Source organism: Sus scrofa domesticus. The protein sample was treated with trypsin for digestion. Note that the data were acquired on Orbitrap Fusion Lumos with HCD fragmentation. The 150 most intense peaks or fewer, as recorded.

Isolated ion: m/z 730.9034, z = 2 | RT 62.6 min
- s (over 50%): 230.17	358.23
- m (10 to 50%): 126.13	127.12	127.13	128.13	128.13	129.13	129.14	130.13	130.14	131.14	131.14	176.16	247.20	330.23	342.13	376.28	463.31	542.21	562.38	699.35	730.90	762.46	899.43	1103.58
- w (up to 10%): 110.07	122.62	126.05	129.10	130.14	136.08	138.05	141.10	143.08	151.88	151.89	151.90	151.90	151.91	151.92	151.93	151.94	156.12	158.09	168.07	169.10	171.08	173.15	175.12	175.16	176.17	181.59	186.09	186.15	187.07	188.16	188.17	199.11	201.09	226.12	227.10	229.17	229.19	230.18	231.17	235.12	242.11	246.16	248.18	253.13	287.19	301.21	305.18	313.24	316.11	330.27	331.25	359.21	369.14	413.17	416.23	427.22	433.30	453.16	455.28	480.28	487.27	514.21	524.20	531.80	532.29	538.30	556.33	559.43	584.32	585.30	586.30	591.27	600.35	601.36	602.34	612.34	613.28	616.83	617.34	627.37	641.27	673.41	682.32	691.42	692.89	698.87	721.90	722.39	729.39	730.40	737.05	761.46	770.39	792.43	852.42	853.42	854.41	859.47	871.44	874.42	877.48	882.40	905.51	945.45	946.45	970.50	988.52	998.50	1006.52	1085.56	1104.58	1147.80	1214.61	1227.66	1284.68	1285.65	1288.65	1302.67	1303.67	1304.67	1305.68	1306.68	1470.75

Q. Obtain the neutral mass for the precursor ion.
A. Applying (m/z − 1.00728) × 2 yields 1459.792 Da.

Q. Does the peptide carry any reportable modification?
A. Yes, the peptide is modified: a TMT 6/10/11-plex tag on the N-terminus and a TMT 6/10/11-plex tag on K9.

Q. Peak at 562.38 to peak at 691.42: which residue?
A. That is a gap of 129.04, so it matches glutamate (E) (residue mass 129.04).

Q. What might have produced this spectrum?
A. (+229.16)-QPEDAEVSK(+229.16)
Probability correct: 0.99
Next best: -

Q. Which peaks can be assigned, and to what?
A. 230.17 tag ion; 358.23 b1; 130.14 reporter; 129.13 reporter; 330.23 a1; 131.14 reporter; 128.13 reporter; 130.13 reporter; 1103.58 y8; 131.14 reporter; 463.31 y2; 129.14 reporter; 127.13 reporter; 128.13 reporter; 699.35 b4; 730.90 prec++; 127.12 reporter; 376.28 y1; 126.13 reporter; 762.46 y5; 562.38 y3; 342.13 internal-PED; 899.43 b6; 542.21 internal-PEDAE; 877.48 y6; 413.17 internal-PEDA; 691.42 y4; 584.32 b3; 770.39 b5; 1006.52 y7; 227.10 internal-PE; 871.44 a6; 998.50 b7; 722.39 prec-NH3++; 231.17 tag ion isotope; 199.11 internal-PE-CO; 556.33 a3; 641.27 internal-PEDAEV; 970.50 a7; 682.32 b4-NH3; 316.11 internal-EDA; 455.28 b2; 201.09 internal-AE; 882.40 b6-NH3; 673.41 y4-H2O; 187.07 internal-DA; 988.52 y7-H2O; 1104.58 y8 isotope; 721.90 prec-H2O++; 130.14 reporter; 859.47 y6-H2O

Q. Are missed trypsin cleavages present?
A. There are none.